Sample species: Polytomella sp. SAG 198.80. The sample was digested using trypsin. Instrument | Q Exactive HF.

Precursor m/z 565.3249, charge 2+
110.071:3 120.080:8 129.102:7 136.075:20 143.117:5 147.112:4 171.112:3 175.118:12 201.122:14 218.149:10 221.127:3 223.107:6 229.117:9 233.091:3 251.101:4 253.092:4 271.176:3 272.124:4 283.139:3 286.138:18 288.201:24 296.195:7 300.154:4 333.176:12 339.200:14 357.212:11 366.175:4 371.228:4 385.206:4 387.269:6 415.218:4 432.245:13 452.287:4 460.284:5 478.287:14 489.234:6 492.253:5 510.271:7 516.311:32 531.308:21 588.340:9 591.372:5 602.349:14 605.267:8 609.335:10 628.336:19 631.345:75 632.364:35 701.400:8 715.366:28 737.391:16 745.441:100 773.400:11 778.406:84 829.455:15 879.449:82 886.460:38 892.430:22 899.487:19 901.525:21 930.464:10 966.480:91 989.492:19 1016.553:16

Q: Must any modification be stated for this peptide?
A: No, nothing to report.

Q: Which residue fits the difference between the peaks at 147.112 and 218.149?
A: Taking the difference yields 71.037, in agreement with alanine (A), residue mass 71.037.

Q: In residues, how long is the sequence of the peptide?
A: Residues: 11.

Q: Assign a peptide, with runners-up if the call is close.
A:
* LDGVITVVDAK: 0.99

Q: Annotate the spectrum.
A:
y1-H2O: 129.102
y1: 147.112
a2: 201.122
y2: 218.149
b2: 229.117
int. DGV: 272.124
b3: 286.138
y3: 333.176
a4: 357.212
int. GVIT: 371.228
b4: 385.206
y4-NH3: 415.218
y4: 432.245
y5: 531.308
y6: 632.364
y7: 745.441
y9: 901.525
y10: 1016.553
Probably co-isolated: YSTFDEVIR [z=2] - y1 175.118, b2 251.101, y2 288.201, y3 387.269, y4 516.311, y6 778.406, y7 879.449, y8 966.480